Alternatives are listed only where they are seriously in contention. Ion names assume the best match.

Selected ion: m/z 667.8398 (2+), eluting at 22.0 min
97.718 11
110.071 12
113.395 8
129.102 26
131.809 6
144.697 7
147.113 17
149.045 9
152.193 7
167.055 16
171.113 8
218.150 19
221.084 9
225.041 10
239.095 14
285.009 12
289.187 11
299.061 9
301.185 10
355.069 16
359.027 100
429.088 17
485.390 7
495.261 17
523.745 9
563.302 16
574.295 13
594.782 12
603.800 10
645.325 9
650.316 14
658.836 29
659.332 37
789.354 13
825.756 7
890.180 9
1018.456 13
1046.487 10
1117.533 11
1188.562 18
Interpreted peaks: p-NH3^2 = 659.332, p-H2O^2 = 658.836, y1-H2O = 129.102, y2 = 218.150, b11 = 1188.562, y1 = 147.113, b7 = 789.354, b11^2 = 594.782, b10 = 1117.533, y3 = 289.187, b9 = 1046.487, b9^2 = 523.745, b2 = 171.113
Possible peptides: {"VAMSREDKEAAK": 0.90}
Mods: none
Formula: C54H95N17O20S
Precursor error: -0.7 ppm
Matched intensity: 36%
Backbone bonds with an ion: 5 of 11
From protein: Multiple myeloma tumor-associated protein 2 (MMTAG2, Q9BU76)

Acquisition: Species listed for the study: Homo sapiens and Mus musculus. Digestion of the proteins employed trypsin. Data acquired on Q Exactive.